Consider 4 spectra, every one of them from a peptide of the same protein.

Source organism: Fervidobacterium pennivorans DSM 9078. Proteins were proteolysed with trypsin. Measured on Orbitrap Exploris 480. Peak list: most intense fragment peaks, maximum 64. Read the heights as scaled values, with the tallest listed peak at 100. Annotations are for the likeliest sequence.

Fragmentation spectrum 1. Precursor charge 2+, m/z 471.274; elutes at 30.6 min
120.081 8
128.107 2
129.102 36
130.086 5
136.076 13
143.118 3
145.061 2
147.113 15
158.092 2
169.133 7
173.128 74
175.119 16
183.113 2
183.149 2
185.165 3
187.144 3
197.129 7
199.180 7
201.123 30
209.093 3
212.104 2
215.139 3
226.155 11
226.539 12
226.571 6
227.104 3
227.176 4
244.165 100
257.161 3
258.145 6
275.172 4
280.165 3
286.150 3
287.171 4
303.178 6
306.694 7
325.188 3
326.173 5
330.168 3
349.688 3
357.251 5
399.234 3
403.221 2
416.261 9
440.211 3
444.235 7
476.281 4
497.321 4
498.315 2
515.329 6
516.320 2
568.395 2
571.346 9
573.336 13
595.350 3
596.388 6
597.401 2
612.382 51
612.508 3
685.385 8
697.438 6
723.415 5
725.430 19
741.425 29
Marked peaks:
175.119 → y1 +R
303.178 → y2 +Q
416.261 → y3 +L
515.329 → y4 +V
612.382 → y5 +P
306.694 → y5^2
741.425 → y6 +E
201.123 → b2 +TV
330.168 → b3 +E
158.092 → y1-NH3
286.150 → y2-NH3
399.234 → y3-NH3
497.321 → y4-H2O
595.350 → y5-NH3
723.415 → y6-H2O
183.113 → b2-H2O
173.128 → a2
326.173 → int. VEP
Potential peptides:
  TVEPVLQR (99%)

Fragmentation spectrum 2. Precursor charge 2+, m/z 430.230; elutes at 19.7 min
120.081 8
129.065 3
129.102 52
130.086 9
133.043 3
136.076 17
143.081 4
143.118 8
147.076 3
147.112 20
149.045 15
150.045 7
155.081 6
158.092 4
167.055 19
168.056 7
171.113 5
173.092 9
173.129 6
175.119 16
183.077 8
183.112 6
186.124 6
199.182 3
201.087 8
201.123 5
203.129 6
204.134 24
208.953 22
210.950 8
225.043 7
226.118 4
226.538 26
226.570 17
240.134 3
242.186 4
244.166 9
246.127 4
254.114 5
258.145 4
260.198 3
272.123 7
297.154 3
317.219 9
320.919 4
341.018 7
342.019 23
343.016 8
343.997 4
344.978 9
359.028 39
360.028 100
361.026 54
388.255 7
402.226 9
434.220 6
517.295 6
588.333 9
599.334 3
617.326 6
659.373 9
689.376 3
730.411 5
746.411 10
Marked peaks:
147.112 → y1 +K
204.134 → y2 +G
317.219 → y3 +L
388.255 → y4 +A
517.295 → y5 +E
588.333 → y6 +A
659.373 → y7 +A
730.411 → y8 +A
201.087 → b2 +EA
272.123 → b3 +A
129.102 → y1-H2O
130.086 → y1-NH3
186.124 → y2-H2O
183.077 → b2-H2O
254.114 → b3-H2O
173.092 → a2
Potential peptides:
  EAAAEALGK (99%)

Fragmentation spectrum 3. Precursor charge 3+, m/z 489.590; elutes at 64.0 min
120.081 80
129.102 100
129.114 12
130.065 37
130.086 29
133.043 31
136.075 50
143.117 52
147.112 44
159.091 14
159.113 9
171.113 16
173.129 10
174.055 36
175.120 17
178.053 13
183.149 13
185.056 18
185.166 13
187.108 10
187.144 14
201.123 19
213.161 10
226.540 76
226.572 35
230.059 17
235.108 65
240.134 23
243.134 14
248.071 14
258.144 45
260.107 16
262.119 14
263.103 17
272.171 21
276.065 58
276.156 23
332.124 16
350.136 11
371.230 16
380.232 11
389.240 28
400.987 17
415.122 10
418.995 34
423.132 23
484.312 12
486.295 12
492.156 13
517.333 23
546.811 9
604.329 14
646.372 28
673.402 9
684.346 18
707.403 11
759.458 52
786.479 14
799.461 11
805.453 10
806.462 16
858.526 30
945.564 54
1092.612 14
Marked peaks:
147.112 → y1 +K
276.156 → y2 +E
389.240 → y3 +I
517.333 → y4 +K
646.372 → y5 +E
759.458 → y6 +L
380.232 → y6^2
858.526 → y7 +V
945.564 → y8 +S
1092.612 → y9 +F
546.811 → y9^2
604.329 → y10^2 +D
684.346 → y11^2 +C[Carbamidomethyl]
260.107 → b2 +VC[Carbamidomethyl]
129.102 → y1-H2O
130.086 → y1-NH3
258.144 → y2-H2O
371.230 → y3-H2O
332.124 → int. DFS-H2O
350.136 → int. DFS
423.132 → int. C[Carbamidomethyl]DF
484.312 → int. LEKI
120.081 → Imm-F
133.043 → Imm-C(cam)
Potential peptides:
  VC[Carbamidomethyl]DFSVLEKIEK (99%)

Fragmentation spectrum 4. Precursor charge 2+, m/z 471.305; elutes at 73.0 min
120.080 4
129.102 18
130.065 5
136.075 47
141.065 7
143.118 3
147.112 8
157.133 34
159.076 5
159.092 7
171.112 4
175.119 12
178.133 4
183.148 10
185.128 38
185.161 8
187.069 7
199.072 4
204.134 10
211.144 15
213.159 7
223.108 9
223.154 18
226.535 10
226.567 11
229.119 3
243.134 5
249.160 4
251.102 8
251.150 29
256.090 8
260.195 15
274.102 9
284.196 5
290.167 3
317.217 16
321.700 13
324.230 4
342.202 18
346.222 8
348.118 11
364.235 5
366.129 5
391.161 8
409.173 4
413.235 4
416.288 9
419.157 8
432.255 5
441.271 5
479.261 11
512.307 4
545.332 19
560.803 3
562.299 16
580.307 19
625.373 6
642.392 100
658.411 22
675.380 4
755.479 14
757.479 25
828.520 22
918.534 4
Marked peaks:
147.112 → y1 +K
204.134 → y2 +G
317.217 → y3 +L
416.288 → y4 +V
545.332 → y5 +E
658.411 → y6 +L
757.479 → y7 +V
828.520 → y8 +A
185.128 → b2 +IA
284.196 → b3 +V
129.102 → y1-H2O
157.133 → a2
342.202 → int. VLE
441.271 → int. VLEV
Potential peptides:
  IAVLEVLGK (99%)

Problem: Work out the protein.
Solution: HEAT repeat-containing protein (Ferpe_1712, H9UE25).